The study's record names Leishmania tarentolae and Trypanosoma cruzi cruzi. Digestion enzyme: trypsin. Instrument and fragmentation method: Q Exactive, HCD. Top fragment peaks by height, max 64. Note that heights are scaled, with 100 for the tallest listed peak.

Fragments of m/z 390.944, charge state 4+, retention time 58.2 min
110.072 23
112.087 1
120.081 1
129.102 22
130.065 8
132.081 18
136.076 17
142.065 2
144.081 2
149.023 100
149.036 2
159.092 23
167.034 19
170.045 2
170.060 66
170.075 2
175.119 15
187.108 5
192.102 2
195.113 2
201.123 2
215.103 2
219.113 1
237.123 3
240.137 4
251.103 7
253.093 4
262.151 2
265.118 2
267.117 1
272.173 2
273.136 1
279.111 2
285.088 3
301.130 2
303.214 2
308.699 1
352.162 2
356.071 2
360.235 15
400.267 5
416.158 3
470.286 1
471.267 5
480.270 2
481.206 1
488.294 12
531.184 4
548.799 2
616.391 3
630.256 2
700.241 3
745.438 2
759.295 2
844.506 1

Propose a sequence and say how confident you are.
{"WDYHDVEKQGKR": "99%"}

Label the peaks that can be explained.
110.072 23 H immonium
112.087 1 R-NH3 immonium
120.081 1 n/a
129.102 22 n/a
130.065 8 n/a
132.081 18 n/a
136.076 17 Y immonium
142.065 2 n/a
144.081 2 n/a
149.023 100 n/a
149.036 2 n/a
159.092 23 W immonium
167.034 19 n/a
170.045 2 n/a
170.060 66 n/a
170.075 2 n/a
175.119 15 y1
187.108 5 n/a
192.102 2 n/a
195.113 2 n/a
201.123 2 n/a
215.103 2 n/a
219.113 1 n/a
237.123 3 n/a
240.137 4 n/a
251.103 7 n/a
253.093 4 n/a
262.151 2 n/a
265.118 2 n/a
267.117 1 n/a
272.173 2 n/a
273.136 1 n/a
279.111 2 n/a
285.088 3 n/a
301.130 2 n/a
303.214 2 y2
308.699 1 y5(2+)
352.162 2 int. HDV
356.071 2 n/a
360.235 15 y3
400.267 5 n/a
416.158 3 int. DYH
470.286 1 y4-H2O
471.267 5 y4-NH3
480.270 2 y8(2+)
481.206 1 int. HDVE
488.294 12 y4
531.184 4 int. DYHD
548.799 2 y9(2+)
616.391 3 y5
630.256 2 n/a
700.241 3 n/a
745.438 2 y6
759.295 2 n/a
844.506 1 y7

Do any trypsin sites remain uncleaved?
After K8 and K11; 2 in total.

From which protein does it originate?
Uncharacterized protein (LtaPh_2409100, A0A640KI98, Leishmania tarentolae), residues 794 to 805.